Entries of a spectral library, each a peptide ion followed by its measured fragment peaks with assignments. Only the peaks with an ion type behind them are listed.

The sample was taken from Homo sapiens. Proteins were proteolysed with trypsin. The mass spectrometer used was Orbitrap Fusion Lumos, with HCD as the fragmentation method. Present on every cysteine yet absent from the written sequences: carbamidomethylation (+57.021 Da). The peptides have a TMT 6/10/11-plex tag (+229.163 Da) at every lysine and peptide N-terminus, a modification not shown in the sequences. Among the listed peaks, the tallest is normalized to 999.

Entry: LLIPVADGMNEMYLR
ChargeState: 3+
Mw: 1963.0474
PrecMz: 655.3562
mz_array: [136.075,158.092,159.076,169.133,175.118,187.071,197.128,226.082,230.169,244.092,268.165,271.176,288.202,315.258,343.254,375.133,383.193,428.343,434.240,440.212,451.266,456.338,541.427,569.422,582.307,666.474,693.337,711.349,737.549,765.543,808.365,825.392,836.577,951.605,956.431,996.431,1008.626,1013.452,1110.478,1128.479,1181.502,1182.493,1199.515,1200.518,1298.583,1299.582]
intensity_array: [27,13,12,97,107,19,47,22,56,66,30,26,48,31,118,29,60,35,16,11,81,427,51,999,119,19,22,85,18,152,31,200,20,25,43,19,53,152,11,101,24,38,111,120,13,14]
ann: ["Y immonium","y1-NH3","int. AD-CO","int. PV-CO","y1","int. AD","int. PV","int. NE-H2O","whole tag","int. NE","int. PVA","y2-NH3","y2","a1","b1","int. MNE","int. PVAD","a2","y3-NH3","int. PVADG","y3","b2","a3","b3","y4","b4","y5-H2O","y5","a5","b5","y6-NH3","y6","b6","b7","y7","y8-NH3","b8","y8","y9-H2O","y9","y10-H2O","y10-NH3","y10","y10 13C","y11","y11 13C"]
Estimated probability: 0.99

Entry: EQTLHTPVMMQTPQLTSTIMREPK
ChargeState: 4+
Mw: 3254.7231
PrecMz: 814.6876
mz_array: [110.071,169.133,197.128,226.118,230.170,328.169,359.211,376.275,419.736,461.252,470.258,473.326,487.267,509.778,559.309,568.317,588.318,624.834,673.403,699.367,701.401,766.935,805.409,838.459,865.985,921.493,930.017,930.516,939.502,995.527,1061.051,1061.559,1159.116,1159.627,1291.708]
intensity_array: [555,301,209,197,365,188,116,137,381,151,450,318,138,202,198,296,519,162,129,113,999,231,116,359,435,288,146,243,219,217,141,266,132,359,195]
ann: ["H immonium","int. PV-CO","int. PV","int. PQ","whole tag","int. PVM","b1","y1","b5^2","b6-H2O^2","b6^2","y2","b2","b7-H2O^2","b8-H2O^2","b8^2","b3","b9-H2O^2","a4","b10^2","b4","y11^2","b12-NH3^2","b5","y13^2","b6-H2O","y14^2","y14^2 13C","b6","y15^2","y16^2","y16^2 13C","y18^2","y18^2 13C","y9"]
Estimated probability: 0.99